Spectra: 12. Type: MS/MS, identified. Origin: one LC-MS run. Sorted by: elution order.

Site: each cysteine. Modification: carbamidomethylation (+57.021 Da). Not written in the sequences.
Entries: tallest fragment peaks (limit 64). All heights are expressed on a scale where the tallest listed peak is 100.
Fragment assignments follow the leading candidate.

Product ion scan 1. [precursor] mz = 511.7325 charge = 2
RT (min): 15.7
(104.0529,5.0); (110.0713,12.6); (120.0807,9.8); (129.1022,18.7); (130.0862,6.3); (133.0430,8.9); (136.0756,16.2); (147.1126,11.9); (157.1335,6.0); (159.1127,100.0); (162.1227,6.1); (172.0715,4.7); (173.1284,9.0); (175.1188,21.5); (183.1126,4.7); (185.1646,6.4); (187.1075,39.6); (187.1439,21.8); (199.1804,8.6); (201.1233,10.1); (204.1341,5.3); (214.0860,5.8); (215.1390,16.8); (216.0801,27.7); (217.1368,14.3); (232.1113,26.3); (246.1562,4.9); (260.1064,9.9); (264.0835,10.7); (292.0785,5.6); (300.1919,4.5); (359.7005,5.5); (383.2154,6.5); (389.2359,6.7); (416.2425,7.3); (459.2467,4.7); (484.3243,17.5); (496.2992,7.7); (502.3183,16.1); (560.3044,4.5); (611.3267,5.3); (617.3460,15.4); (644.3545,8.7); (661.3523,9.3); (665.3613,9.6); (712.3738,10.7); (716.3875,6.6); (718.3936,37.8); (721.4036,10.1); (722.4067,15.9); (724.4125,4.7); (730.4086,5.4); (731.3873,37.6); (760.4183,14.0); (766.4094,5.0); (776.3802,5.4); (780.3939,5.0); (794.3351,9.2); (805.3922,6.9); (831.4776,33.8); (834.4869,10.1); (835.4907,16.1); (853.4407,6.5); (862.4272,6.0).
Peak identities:
- 175.1188: y1
- 484.3243: y4
- 644.3545: y5
- 731.3873: y6
- 862.4272: y7
- 292.0785: b2
- 133.0430: a1
- 264.0835: a2
- 104.0529: immonium M
Possible identities:
  CMSCPIVR	probable, 90%

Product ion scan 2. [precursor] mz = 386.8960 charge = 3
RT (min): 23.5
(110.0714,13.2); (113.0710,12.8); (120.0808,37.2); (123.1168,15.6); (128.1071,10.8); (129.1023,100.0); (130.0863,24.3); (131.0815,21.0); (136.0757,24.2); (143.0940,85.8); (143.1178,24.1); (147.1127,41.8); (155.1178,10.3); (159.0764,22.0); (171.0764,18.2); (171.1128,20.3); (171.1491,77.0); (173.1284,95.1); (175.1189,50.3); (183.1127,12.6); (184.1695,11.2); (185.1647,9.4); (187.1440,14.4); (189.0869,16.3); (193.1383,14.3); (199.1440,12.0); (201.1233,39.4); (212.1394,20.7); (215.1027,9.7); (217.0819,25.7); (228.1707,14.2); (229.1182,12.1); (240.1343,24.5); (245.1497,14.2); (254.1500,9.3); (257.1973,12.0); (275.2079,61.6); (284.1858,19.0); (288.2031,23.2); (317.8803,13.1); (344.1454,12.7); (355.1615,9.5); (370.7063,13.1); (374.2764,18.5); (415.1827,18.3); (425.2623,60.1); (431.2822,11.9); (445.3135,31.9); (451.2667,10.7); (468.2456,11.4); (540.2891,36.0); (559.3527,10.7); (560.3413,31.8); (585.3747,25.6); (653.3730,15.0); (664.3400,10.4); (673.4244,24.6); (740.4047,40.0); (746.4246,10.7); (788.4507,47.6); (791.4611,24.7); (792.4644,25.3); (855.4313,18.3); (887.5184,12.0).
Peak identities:
- 147.1127: y1
- 275.2079: y2
- 374.2764: y3
- 445.3135: y4
- 560.3413: y5
- 673.4244: y6
- 788.4507: y7
- 887.5184: y8
- 171.1128: b2
- 129.1023: y1-H2O
- 130.0863: y1-NH3
- 257.1973: y2-H2O
- 254.1500: b3-H2O
- 468.2456: b5-H2O
- 143.1178: a2
- 344.1454: int DLD
- 415.1827: int DLDA
Possible identities:
  LGTVDLDAVKK	confident, 99%

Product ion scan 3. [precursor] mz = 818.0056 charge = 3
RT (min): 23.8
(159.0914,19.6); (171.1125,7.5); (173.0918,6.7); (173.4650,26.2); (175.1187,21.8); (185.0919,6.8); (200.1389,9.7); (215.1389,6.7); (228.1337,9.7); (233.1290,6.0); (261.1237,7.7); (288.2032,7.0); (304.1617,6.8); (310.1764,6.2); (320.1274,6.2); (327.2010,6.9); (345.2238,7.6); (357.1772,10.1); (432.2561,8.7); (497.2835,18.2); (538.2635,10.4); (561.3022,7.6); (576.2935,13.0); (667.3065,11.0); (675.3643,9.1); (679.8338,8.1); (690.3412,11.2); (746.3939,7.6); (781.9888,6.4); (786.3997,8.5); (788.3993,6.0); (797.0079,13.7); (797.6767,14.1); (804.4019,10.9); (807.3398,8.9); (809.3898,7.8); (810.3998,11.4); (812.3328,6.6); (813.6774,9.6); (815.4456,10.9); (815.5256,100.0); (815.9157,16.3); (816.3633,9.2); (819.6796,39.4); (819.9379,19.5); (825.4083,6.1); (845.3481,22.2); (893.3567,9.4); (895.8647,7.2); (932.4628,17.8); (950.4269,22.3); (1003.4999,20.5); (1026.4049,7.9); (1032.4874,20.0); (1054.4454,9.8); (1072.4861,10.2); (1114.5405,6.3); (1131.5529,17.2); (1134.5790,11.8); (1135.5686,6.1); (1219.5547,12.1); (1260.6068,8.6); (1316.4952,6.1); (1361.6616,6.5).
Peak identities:
- 175.1187: y1
- 304.1617: y2
- 432.2561: y3
- 561.3022: y4
- 690.3412: y5
- 950.4269: y7
- 807.3398: y12 2+
- 893.3567: y14 2+
- 1026.4049: y16 2+
- 171.1125: b2
- 538.2635: b5
- 667.3065: b6
- 1054.4454: b10
- 1316.4952: b12
- 812.3328: prec-NH3 3+
- 159.0914: immonium W
Possible identities:
  IGETHEGDSQM[+15.9949]DWMEEEKER	confident, 98%

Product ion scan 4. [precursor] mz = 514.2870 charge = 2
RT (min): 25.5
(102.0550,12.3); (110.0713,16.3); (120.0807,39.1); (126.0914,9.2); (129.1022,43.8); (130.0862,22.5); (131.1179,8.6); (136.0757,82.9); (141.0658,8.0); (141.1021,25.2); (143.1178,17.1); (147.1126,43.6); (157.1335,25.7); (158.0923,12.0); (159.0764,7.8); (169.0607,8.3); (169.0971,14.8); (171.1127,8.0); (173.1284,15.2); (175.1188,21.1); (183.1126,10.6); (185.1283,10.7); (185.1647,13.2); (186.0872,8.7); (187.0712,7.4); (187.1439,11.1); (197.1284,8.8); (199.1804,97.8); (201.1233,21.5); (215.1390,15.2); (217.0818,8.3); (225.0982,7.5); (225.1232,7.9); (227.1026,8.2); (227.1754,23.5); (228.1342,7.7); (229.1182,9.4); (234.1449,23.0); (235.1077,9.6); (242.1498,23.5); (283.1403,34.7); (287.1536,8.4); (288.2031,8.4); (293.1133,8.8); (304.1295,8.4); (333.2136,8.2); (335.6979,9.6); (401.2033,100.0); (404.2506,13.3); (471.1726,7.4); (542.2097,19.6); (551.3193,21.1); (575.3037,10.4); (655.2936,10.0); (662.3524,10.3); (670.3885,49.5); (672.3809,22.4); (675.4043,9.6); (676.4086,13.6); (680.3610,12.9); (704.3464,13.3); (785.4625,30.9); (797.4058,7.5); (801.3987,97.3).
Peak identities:
- 147.1126: y1
- 575.3037: y5
- 704.3464: y6
- 801.3987: y7
- 401.2033: y7 2+
- 227.1754: b2
- 129.1022: y1-H2O
- 130.0862: y1-NH3
- 199.1804: a2
- 471.1726: int PEED
- 542.2097: int PEEDA
- 655.2936: int PEEDAI
- 102.0550: immonium E
Possible identities:
  IIPEEDAIK	confident, 98%

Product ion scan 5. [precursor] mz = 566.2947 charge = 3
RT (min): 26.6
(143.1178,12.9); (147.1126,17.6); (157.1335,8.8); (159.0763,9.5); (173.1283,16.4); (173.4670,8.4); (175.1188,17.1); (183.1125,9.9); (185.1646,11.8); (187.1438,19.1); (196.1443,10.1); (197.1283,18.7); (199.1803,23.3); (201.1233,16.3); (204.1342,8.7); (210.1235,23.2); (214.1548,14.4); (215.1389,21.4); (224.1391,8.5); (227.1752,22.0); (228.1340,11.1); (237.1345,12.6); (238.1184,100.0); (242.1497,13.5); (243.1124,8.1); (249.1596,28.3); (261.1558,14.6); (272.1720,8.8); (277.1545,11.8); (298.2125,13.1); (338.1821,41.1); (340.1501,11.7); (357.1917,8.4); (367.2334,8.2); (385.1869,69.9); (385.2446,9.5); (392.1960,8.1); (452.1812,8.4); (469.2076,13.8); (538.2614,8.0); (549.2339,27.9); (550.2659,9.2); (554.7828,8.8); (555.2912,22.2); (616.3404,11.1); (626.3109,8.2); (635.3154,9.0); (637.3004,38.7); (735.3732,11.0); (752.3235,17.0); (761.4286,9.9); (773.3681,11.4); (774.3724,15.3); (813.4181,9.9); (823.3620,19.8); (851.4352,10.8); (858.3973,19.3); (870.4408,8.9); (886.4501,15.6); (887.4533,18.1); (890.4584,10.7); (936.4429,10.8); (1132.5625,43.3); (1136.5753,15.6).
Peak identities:
- 147.1126: y1
- 204.1342: y2
- 261.1558: y3
- 392.1960: y4
- 550.2659: y6
- 637.3004: y7
- 752.3235: y8
- 823.3620: y9
- 936.4429: y10
- 1132.5625: y12
- 635.3154: y13 2+
- 735.3732: y15 2+
- 813.4181: y17 2+
- 228.1340: b3
- 761.4286: b8
- 238.1184: y5-H2O 2+
- 626.3109: y13-H2O 2+
- 210.1235: b3-H2O
- 338.1821: int TVH
Possible identities:
  AGVTVHPVIADSGTMGGK	confident, 99%

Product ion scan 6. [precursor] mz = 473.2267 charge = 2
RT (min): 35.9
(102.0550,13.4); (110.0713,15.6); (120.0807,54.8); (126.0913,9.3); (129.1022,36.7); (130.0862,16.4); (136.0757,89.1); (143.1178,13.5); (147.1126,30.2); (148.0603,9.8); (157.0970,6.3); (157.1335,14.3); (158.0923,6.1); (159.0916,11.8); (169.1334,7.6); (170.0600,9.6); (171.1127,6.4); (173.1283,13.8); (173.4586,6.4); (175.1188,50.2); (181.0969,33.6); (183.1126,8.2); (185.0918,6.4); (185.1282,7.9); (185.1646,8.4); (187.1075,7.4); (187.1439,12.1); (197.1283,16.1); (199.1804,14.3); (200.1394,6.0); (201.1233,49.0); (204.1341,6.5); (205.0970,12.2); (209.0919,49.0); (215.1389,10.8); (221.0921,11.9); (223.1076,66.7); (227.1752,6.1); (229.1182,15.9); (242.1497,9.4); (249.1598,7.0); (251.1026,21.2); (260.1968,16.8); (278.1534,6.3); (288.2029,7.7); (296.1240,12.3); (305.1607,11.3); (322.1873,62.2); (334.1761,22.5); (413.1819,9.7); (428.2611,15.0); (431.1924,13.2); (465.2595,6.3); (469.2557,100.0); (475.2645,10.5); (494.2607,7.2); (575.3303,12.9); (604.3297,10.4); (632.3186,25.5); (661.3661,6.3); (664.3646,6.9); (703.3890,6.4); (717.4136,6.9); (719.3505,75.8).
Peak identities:
- 175.1188: y1
- 322.1873: y2
- 469.2557: y3
- 632.3186: y4
- 719.3505: y5
- 158.0923: y1-NH3
- 305.1607: y2-NH3
- 209.0919: b2-H2O
- 296.1240: b3-H2O
- 102.0550: a1
- 157.0970: int PS-CO
- 185.0918: int PS
- 223.1076: int SY-CO
- 251.1026: int SY
- 120.0807: immonium F
- 136.0757: immonium Y
Possible identities:
  EPSYFFR	confident, 98%

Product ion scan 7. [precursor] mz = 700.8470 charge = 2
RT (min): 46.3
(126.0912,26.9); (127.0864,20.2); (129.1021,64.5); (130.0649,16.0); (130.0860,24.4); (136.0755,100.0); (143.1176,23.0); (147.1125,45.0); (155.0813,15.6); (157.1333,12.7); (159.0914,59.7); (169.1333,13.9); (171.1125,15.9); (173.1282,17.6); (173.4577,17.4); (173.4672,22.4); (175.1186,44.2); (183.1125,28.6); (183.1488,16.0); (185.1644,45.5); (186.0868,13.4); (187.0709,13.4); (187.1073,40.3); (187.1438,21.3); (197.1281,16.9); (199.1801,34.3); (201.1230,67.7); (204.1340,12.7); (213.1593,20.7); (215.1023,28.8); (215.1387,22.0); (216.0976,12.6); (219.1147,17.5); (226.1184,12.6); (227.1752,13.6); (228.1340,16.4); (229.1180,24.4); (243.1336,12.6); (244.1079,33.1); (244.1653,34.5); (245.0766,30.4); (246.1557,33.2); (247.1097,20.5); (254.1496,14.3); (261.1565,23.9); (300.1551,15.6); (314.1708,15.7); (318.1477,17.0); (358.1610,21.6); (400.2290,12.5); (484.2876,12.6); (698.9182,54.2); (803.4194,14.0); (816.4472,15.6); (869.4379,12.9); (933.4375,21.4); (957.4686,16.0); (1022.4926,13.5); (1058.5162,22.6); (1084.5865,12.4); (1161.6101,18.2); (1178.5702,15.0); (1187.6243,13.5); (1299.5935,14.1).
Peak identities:
- 147.1125: y1
- 244.1653: y2
- 957.4686: y8
- 1058.5162: y9
- 244.1079: b2
- 129.1021: y1-H2O
- 130.0860: y1-NH3
- 136.0755: immonium Y
- 159.0914: immonium W
Possible identities:
  WGVTTSQSYFPK	probable, 90%

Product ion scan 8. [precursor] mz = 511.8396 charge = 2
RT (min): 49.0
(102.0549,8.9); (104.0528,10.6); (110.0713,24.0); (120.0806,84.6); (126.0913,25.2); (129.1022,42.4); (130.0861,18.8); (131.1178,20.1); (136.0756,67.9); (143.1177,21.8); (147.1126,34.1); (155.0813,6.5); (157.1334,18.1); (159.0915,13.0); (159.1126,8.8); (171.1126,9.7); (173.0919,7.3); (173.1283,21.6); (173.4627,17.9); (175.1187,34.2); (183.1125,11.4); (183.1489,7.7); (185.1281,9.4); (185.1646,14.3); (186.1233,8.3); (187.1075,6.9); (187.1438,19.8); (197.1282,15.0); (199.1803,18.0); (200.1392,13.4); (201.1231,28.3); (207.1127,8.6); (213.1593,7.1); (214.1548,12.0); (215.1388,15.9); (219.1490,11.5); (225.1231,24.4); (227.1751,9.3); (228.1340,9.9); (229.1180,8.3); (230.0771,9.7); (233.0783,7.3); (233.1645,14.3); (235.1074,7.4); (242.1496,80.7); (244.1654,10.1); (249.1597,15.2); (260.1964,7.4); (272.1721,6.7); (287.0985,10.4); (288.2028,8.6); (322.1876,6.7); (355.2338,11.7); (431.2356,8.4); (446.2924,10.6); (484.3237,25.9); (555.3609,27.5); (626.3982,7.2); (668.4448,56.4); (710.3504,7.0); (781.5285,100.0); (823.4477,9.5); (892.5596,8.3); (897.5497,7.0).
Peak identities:
- 175.1187: y1
- 288.2028: y2
- 484.3237: y4
- 555.3609: y5
- 668.4448: y6
- 781.5285: y7
- 242.1496: b2
- 355.2338: b3
- 892.5596: y8-NH3
- 225.1231: b2-NH3
- 214.1548: a2
Possible identities:
  IQILAPVIR	confident, 99%

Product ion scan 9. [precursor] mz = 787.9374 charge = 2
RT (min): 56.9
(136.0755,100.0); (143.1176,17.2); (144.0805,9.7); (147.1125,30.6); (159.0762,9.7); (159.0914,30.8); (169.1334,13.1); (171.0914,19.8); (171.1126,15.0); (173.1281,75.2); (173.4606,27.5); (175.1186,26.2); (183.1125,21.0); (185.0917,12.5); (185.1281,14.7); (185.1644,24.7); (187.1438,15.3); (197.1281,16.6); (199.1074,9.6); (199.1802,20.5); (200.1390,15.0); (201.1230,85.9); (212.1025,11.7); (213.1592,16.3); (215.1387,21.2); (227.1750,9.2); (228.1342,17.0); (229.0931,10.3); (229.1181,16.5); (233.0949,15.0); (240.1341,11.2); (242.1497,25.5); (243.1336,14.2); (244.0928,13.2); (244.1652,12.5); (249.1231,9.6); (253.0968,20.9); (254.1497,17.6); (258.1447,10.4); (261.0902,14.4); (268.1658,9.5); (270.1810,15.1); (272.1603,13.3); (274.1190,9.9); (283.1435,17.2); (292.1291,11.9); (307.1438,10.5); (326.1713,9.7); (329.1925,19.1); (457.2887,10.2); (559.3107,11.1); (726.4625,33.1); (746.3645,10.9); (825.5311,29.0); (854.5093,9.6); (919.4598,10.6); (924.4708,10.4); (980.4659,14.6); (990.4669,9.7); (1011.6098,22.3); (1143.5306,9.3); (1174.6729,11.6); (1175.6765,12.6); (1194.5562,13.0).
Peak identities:
- 175.1186: y1
- 329.1925: y3
- 457.2887: y4
- 726.4625: y7
- 825.5311: y8
- 1011.6098: y9
- 1174.6729: y10
- 159.0762: b2
- 272.1603: b3
- 254.1497: b3-H2O
- 244.1652: a3
- 270.1810: int VAV
- 136.0755: immonium Y
- 159.0914: immonium W
- 1175.6765: y10 isotope
Possible identities:
  GTLEYWVAVVKPGR	confident, 99%

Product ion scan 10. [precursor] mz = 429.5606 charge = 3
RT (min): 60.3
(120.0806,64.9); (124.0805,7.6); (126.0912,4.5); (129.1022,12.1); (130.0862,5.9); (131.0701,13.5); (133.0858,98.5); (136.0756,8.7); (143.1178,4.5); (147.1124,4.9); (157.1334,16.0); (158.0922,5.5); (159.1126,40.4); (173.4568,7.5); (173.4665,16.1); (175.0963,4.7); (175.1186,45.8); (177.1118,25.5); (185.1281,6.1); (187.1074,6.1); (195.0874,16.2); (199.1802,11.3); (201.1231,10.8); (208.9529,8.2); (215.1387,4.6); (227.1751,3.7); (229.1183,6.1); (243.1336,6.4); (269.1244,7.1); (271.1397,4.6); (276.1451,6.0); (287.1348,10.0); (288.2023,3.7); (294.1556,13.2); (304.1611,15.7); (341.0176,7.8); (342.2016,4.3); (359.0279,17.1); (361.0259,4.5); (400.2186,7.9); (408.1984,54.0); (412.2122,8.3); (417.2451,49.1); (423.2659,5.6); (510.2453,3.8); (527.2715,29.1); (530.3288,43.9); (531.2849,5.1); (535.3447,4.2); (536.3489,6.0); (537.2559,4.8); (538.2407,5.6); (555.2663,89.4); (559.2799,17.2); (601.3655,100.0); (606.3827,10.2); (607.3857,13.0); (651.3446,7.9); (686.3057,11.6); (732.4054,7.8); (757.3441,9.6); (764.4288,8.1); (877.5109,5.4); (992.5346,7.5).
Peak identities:
- 175.1186: y1
- 304.1611: y2
- 417.2451: y3
- 530.3288: y4
- 601.3655: y5
- 732.4054: y6
- 195.0874: b2
- 294.1556: b3
- 408.1984: b4
- 555.2663: b5
- 686.3057: b6
- 757.3441: b7
- 158.0922: y1-NH3
- 287.1348: y2-NH3
- 400.2186: y3-NH3
- 276.1451: b3-H2O
- 537.2559: b5-H2O
- 538.2407: b5-NH3
- 527.2715: a5
- 157.1334: int AL-CO
- 185.1281: int AL
- 199.1802: int LL-CO
- 215.1387: int LE-CO
- 227.1751: int LL
- 243.1336: int LE
- 271.1397: int GVN
- 120.0806: immonium F
Possible identities:
  HGVNFMALLER	confident, 99%

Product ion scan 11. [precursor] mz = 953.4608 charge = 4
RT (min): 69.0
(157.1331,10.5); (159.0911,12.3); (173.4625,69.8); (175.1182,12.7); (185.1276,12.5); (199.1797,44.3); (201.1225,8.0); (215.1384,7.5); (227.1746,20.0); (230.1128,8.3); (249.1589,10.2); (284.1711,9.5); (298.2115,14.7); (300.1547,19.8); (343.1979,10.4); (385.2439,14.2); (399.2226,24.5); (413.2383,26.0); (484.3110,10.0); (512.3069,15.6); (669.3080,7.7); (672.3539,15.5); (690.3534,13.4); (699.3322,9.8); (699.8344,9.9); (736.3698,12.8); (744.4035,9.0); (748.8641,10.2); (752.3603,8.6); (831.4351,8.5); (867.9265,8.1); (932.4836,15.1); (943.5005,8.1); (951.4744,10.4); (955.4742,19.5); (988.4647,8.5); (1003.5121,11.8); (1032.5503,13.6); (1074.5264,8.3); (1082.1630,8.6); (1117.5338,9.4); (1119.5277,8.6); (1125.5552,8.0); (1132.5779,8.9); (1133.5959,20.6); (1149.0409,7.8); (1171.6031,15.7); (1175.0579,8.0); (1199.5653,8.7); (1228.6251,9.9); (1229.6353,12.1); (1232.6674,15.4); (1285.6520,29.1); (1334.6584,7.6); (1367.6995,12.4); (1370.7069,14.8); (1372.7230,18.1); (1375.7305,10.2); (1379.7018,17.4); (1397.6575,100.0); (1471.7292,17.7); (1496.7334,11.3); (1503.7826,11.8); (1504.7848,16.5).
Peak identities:
- 284.1711: y2
- 744.4035: y6
- 831.4351: y7
- 932.4836: y8
- 1003.5121: y9
- 1171.6031: y11
- 1228.6251: y12
- 1285.6520: y13
- 1471.7292: y14
- 736.3698: y14 2+
- 988.4647: y19 2+
- 1175.0579: y23 2+
- 227.1746: b2
- 867.9265: b15 2+
- 199.1797: a2
- 230.1128: int ATG
- 343.1979: int ITQ
- 159.0911: immonium W
- 1229.6353: y12 isotope
Possible identities:
  LITQLFGEHM[+15.9949]YISNATGCSSIWGGPAATSPYTVHK	probable, 90%

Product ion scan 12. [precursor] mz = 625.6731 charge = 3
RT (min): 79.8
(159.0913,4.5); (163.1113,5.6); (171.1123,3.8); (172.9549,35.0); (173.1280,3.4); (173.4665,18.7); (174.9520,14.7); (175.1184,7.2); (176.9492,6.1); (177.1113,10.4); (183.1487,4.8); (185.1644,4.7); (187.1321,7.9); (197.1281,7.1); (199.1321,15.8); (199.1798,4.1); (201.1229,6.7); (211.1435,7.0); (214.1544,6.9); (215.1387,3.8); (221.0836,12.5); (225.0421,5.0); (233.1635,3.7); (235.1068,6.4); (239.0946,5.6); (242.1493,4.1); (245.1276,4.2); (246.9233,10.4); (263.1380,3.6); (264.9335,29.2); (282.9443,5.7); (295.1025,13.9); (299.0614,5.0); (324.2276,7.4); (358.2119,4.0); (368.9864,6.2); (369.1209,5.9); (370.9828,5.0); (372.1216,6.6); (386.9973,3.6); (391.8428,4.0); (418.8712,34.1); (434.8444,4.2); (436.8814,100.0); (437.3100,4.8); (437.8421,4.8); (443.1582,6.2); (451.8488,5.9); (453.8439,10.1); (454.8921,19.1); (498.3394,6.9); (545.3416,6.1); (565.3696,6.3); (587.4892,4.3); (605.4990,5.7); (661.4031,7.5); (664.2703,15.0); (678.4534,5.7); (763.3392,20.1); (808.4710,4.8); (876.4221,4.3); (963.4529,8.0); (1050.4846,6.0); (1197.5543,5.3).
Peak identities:
- 175.1184: y1
- 664.2703: y5
- 763.3392: y6
- 876.4221: y7
- 963.4529: y8
- 1050.4846: y9
- 1197.5543: y10
- 242.1493: b2
- 565.3696: b5
- 678.4534: b6
- 214.1544: a2
Possible identities:
  QIPLIIFSSLVNDEMR	probable, 90%

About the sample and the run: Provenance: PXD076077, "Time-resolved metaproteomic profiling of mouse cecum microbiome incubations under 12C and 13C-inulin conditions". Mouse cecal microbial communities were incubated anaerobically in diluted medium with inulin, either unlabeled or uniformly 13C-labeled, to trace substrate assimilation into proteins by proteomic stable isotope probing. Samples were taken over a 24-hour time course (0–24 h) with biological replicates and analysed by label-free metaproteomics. The proteins underwent trypsin digestion. Spectra were acquired by HCD fragmentation; the instrument was Orbitrap Fusion.